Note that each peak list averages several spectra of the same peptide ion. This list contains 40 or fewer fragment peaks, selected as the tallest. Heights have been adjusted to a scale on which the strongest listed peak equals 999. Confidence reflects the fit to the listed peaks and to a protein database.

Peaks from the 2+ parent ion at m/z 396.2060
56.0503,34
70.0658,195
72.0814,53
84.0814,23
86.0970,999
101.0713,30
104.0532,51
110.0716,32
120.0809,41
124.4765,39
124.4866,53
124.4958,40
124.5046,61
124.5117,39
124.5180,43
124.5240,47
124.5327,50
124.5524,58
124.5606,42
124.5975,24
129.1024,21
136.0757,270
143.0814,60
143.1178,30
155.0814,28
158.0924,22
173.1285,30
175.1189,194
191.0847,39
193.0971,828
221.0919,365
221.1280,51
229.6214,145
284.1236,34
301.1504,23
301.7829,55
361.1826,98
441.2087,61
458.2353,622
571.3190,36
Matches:
1. GYLPGER: 98%
Calculated monoisotopic mass: 790.3974 Da; Matched intensity: 78%; Species: Escherichia coli
Ion assignments:
56.0503,34 n/a
70.0658,195 Imm-P
72.0814,53 n/a
84.0814,23 n/a
86.0970,999 Imm-L/I
101.0713,30 n/a
104.0532,51 n/a
110.0716,32 n/a
120.0809,41 n/a
124.4765,39 n/a
124.4866,53 n/a
124.4958,40 n/a
124.5046,61 n/a
124.5117,39 n/a
124.5180,43 n/a
124.5240,47 n/a
124.5327,50 n/a
124.5524,58 n/a
124.5606,42 n/a
124.5975,24 n/a
129.1024,21 n/a
136.0757,270 Imm-Y
143.0814,60 n/a
143.1178,30 n/a
155.0814,28 int PG
158.0924,22 y1-NH3
173.1285,30 n/a
175.1189,194 y1
191.0847,39 n/a
193.0971,828 a2
221.0919,365 b2
221.1280,51 n/a
229.6214,145 y4^2
284.1236,34 int PGE
301.1504,23 n/a
301.7829,55 n/a
361.1826,98 y3
441.2087,61 y4-NH3
458.2353,622 y4
571.3190,36 y5

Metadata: Sample organism: Escherichia coli. Fragment ions were generated by HCD.